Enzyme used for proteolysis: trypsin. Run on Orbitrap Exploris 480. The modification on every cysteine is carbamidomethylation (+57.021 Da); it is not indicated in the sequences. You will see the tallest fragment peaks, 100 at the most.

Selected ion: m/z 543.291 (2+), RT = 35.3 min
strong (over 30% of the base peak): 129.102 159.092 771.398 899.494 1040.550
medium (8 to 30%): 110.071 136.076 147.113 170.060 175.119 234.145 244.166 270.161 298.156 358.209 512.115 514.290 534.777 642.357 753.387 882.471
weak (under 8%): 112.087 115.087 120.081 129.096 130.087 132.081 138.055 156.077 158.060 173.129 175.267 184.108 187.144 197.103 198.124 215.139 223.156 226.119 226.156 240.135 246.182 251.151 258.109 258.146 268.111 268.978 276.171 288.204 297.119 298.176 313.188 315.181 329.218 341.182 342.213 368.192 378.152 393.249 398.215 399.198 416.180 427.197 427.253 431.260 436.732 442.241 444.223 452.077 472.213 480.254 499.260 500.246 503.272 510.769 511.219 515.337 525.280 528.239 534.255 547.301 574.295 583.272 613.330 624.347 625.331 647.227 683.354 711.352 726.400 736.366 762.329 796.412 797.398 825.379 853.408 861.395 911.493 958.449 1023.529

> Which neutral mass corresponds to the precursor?
Taking the proton mass 1.00728 off the m/z and then multiplying by 2 gives 1084.567 Da.

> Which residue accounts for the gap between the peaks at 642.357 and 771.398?
gap=129.041; residue=glutamate (E); residue mass=129.043

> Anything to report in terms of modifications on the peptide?
None.

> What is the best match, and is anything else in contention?
WKEQGVNPK, probability 99%

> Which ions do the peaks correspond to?
771.398 -> y7, 129.102 -> y1-H2O, 899.494 -> y8, 159.092 -> Imm-W, 298.156 -> b2-NH3, 244.166 -> y2, 642.357 -> y6, 753.387 -> y7-H2O, 147.113 -> y1, 358.209 -> y3, 882.471 -> y8-NH3, 534.777 -> p-NH3^2+, 625.331 -> y6-NH3, 315.181 -> b2, 341.182 -> y3-NH3, 240.135 -> int KE-H2O, 444.223 -> b3, 711.352 -> b6-NH3, 226.156 -> y2-H2O, 368.192 -> int GVNP, 130.087 -> y1-NH3, 258.146 -> int KE, 427.197 -> b3-NH3, 258.109 -> int EQ, 399.198 -> int QGVN

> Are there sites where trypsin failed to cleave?
1 missed, following K2.

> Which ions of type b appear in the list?
b2 and b3.

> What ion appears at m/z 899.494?
At m/z 899.494 the ion is y8, which denotes the last 8 residues (KEQGVNPK), charge 1+.

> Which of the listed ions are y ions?
y1, y2, y3, y6, y7 and y8.